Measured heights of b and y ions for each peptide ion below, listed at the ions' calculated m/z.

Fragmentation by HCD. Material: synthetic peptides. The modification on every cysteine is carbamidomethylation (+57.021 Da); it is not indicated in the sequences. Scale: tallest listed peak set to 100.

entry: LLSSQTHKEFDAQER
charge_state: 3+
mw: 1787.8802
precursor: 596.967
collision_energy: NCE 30
mass_to_charge: [175.119, 227.175, 503.257, 511.749, 580.278, 618.284, 630.802, 694.831, 738.347, 765.353, 781.863, 838.405, 894.395, 1022.490, 1159.549]
ab: [3, 11, 7, 1, 5, 3, 4, 2, 11, 4, 100, 21, 7, 6, 2]
ion: ["y1", "b2", "y4", "y8++", "y9++", "y5", "y10++", "y11++", "y12++", "y6", "y13++", "y14++", "y7", "y8", "y9"]

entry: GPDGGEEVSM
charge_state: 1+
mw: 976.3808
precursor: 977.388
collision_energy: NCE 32
mass_to_charge: [155.081, 237.090, 270.108, 327.130, 384.151, 513.194, 642.237, 741.305, 828.337, 920.367]
ab: [16, 20, 100, 70, 29, 70, 84, 53, 19, 13]
ion: ["b2", "y2", "b3", "b4", "b5", "b6", "b7", "b8", "b9", "y9"]

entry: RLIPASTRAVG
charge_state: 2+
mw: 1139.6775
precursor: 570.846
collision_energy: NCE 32
mass_to_charge: [270.192, 379.711, 383.277, 402.246, 436.253, 551.366, 590.326, 638.398, 661.363, 739.446, 758.416, 871.500, 966.584, 984.584]
ab: [10, 11, 26, 5, 4, 7, 7, 5, 5, 15, 100, 34, 26, 62]
ion: ["b2", "y8++", "b3", "y4", "y9++", "b5", "y6", "b6", "y7", "b7", "y8", "y9", "b9", "y10"]

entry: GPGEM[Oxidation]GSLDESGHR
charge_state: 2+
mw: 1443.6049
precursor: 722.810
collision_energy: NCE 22
mass_to_charge: [175.119, 341.146, 369.199, 456.231, 488.181, 545.202, 552.741, 585.274, 617.262, 645.773, 694.299, 700.301, 745.319, 813.385, 860.345, 900.417, 957.438, 989.388, 1104.474, 1270.500, 1290.538]
ab: [32, 28, 12, 37, 15, 13, 16, 71, 16, 100, 15, 49, 9, 26, 45, 24, 66, 15, 41, 26, 10]
ion: ["y1", "b4", "y3", "y4", "b5", "b6", "y10++", "y5", "y11++", "y12++", "y13++", "y6", "b8", "y7", "b9", "y8", "y9", "b10", "y10", "b13", "y12"]

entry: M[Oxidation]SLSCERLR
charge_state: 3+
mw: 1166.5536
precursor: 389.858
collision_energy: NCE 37
mass_to_charge: [175.119, 222.656, 235.075, 287.177, 288.203, 348.159, 367.192, 410.708, 444.304, 467.250, 510.766, 820.409]
ab: [100, 16, 2, 10, 17, 3, 16, 68, 1, 17, 9, 2]
ion: ["y1", "y3++", "b2", "y4++", "y2", "b3", "y5++", "y6++", "y3", "y7++", "y8++", "y6"]

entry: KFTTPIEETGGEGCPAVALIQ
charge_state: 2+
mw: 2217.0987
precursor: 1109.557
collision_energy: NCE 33
mass_to_charge: [147.076, 260.160, 276.171, 373.245, 377.218, 444.282, 478.266, 581.293, 645.814, 674.325, 688.403, 711.440, 754.340, 802.867, 817.445, 838.385, 887.919, 923.438, 928.492, 946.488, 1047.536, 1104.557, 1161.579, 1290.621, 1347.643, 1507.673]
ab: [100, 89, 3, 6, 10, 10, 25, 4, 4, 9, 10, 8, 23, 9, 13, 25, 11, 7, 5, 12, 10, 4, 4, 8, 7, 14]
ion: ["y1", "y2", "b2", "y3", "b3", "y4", "b4", "b11++", "b12++", "b13++", "b6", "y7", "b14++", "b15++", "b7", "b16++", "b17++", "b18++", "y9", "b8", "b9", "b10", "b11", "b12", "b13", "b14"]

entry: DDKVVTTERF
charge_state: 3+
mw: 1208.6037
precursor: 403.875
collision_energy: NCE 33
mass_to_charge: [166.086, 226.119, 231.061, 276.642, 322.187, 327.166, 329.674, 359.156, 380.198, 451.230, 458.225, 552.278, 557.293, 653.325, 658.341, 752.394, 851.462]
ab: [52, 11, 6, 5, 25, 2, 1, 25, 2, 55, 85, 100, 23, 56, 2, 6, 3]
ion: ["y1", "y3++", "b2", "y4++", "y2", "y5++", "b6++", "b3", "b7++", "y3", "b4", "y4", "b5", "y5", "b6", "y6", "y7"]

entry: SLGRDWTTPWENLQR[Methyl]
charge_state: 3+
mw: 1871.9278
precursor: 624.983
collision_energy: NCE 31
mass_to_charge: [189.135, 201.123, 317.193, 414.246, 430.225, 430.277, 478.751, 529.273, 544.320, 665.315, 673.363, 715.352, 816.400, 836.913, 859.442, 917.448, 956.495, 1057.542, 1200.580]
ab: [10, 8, 11, 1, 3, 9, 100, 15, 40, 2, 67, 9, 18, 15, 53, 61, 82, 5, 2]
ion: ["y1", "b2", "y2", "b4", "y6++", "y3", "y7++", "b5", "y4", "b11++", "y5", "b6", "b7", "y13++", "y6", "b8", "y7", "y8", "b10"]

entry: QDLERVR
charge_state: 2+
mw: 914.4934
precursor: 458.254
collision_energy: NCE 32
mass_to_charge: [175.119, 244.093, 274.187, 336.711, 394.225, 430.288, 559.331, 642.321, 672.415, 741.389, 787.442]
ab: [22, 9, 6, 100, 6, 5, 3, 8, 5, 6, 2]
ion: ["y1", "b2", "y2", "y5++", "y6++", "y3", "y4", "b5", "y5", "b6", "y6"]

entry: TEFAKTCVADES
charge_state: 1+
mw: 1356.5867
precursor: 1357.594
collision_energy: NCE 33
mass_to_charge: [231.098, 378.166, 449.203, 577.298, 678.346, 838.376, 937.445, 1008.482, 1123.509]
ab: [93, 100, 46, 18, 52, 26, 15, 7, 13]
ion: ["b2", "b3", "b4", "b5", "b6", "b7", "b8", "b9", "b10"]

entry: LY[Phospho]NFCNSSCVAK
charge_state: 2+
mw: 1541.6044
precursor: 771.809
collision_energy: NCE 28
mass_to_charge: [147.113, 218.150, 317.218, 357.121, 471.164, 477.249, 564.281, 618.232, 651.313, 765.356, 778.263, 892.306, 925.387, 1072.455, 1186.498, 1429.528]
ab: [18, 32, 9, 88, 68, 11, 18, 25, 36, 54, 4, 3, 100, 58, 94, 13]
ion: ["y1", "y2", "y3", "b2", "b3", "y4", "y5", "b4", "y6", "y7", "b5", "b6", "y8", "y9", "y10", "y11"]

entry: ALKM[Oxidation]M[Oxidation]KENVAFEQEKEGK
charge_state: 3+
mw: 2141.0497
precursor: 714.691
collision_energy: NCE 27
mass_to_charge: [147.113, 185.128, 204.134, 313.223, 333.177, 424.211, 432.720, 460.259, 461.272, 489.741, 497.746, 533.264, 539.275, 574.794, 582.798, 590.314, 607.294, 639.820, 648.328, 704.341, 712.849, 718.373, 768.389, 776.879, 841.400, 841.906, 847.416, 905.447, 915.424, 969.969, 979.471, 994.484, 998.479, 1065.521, 1077.543, 1164.589, 1278.632]
ab: [15, 20, 50, 15, 20, 10, 10, 5, 25, 25, 25, 25, 60, 70, 10, 20, 5, 10, 30, 15, 25, 40, 10, 10, 20, 10, 50, 10, 45, 30, 35, 100, 10, 70, 5, 10, 5]
ion: ["y1", "b2", "y2", "b3", "y3", "y7++", "b7++", "b4", "y4", "b8++", "y8++", "y9++", "b9++", "b10++", "y10++", "y5", "b5", "y11++", "b11++", "y12++", "b12++", "y6", "y13++", "b13++", "b14++", "y14++", "y7", "b15++", "y15++", "b16++", "y16++", "y8", "b17++", "y9", "b9", "y10", "y11"]